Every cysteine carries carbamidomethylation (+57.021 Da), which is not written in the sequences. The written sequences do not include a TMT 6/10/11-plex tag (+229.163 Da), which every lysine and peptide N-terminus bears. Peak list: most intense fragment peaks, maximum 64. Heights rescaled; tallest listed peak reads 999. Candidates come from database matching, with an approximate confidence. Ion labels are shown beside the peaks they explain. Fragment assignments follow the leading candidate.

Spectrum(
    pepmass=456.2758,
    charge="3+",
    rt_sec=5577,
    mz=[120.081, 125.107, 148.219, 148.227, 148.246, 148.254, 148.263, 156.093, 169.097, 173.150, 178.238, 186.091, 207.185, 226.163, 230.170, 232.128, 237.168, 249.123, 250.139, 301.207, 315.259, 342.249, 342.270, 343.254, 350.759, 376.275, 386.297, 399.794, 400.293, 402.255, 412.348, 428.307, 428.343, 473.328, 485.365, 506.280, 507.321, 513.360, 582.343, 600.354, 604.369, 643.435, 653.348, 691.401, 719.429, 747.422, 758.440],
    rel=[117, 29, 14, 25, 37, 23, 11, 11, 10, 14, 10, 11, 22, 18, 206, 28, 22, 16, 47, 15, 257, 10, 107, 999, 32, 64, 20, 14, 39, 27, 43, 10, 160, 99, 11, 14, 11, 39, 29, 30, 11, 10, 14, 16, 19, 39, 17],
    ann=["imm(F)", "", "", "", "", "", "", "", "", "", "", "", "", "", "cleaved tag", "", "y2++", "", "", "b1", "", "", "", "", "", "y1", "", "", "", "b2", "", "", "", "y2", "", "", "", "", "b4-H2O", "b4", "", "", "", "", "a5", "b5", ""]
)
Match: ATPTFFPK
Conf.: 0.99
PTMs: only the fixed ones
Formula: C61[13C]8H105N11[15N]2O15
Precursor error: -0.5 ppm
Share of listed intensity explained: 24%
Backbone bonds with an ion: 6 of 7
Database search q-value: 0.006
Protein: Lysosomal alpha-glucosidase (GAA, A0ABI7Z3L8)
Protein positions: 155-162
Taxon: Felis catus
Observed mass: 1365.806 Da
Stretches of unproven order: P3-T4

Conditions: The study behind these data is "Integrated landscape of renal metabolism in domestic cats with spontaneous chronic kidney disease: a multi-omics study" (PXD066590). Sample from Felis catus. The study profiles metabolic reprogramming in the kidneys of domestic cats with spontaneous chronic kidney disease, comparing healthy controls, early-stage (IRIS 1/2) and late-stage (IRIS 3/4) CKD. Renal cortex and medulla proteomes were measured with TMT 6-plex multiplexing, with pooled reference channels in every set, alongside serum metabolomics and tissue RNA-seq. Sample details: material: kidney medulla. Digested with trypsin. The instrument was Orbitrap Fusion Lumos.